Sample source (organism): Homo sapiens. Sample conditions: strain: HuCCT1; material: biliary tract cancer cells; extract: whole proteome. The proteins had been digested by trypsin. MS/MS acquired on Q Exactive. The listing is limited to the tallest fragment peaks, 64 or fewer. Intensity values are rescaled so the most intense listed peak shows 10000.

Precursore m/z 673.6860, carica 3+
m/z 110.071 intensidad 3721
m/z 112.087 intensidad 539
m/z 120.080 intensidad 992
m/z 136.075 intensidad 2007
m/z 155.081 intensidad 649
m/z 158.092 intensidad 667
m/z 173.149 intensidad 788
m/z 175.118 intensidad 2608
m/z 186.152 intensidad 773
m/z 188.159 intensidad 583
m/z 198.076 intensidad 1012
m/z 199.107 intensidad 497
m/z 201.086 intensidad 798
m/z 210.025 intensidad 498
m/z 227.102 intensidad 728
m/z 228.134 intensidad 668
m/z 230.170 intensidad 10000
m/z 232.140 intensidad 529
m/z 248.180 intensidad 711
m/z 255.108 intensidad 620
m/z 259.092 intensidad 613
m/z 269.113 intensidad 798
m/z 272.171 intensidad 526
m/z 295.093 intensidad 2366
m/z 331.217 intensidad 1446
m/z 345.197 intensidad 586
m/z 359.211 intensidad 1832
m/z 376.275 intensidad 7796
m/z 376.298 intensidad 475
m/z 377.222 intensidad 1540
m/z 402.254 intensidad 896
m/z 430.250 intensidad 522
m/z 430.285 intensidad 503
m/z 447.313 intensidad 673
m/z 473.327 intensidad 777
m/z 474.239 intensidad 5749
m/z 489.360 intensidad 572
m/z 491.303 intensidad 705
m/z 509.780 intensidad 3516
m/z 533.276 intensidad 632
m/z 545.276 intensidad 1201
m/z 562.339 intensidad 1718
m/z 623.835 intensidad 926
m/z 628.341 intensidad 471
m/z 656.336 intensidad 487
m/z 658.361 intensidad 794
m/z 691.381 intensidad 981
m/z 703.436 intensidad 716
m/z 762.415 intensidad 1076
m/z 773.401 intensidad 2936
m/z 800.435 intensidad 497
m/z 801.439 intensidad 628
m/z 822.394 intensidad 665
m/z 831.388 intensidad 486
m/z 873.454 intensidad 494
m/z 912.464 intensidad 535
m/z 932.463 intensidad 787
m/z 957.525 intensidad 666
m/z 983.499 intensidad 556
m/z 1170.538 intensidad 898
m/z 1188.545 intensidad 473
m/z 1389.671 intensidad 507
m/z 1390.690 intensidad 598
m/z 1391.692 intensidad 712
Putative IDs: {"(tmt)-EN(deam)AIDRAEQAEADK(tmt)": "50%", "(tmt)-EN(deam)ALDRAEQAEADK(tmt)": "50%"}
Fragment annotation for the leading candidate:
mz,ion
112.087,immonium R-NH3
230.170,tag ion
331.217,a1
359.211,b1
376.275,y1
474.239,b2
491.303,y2
545.276,b3
562.339,y3
623.835,y9++
658.361,b4
691.381,y4
762.415,y5
822.394,b13++
873.454,y6-NH3
912.464,b6-NH3
983.499,b7-NH3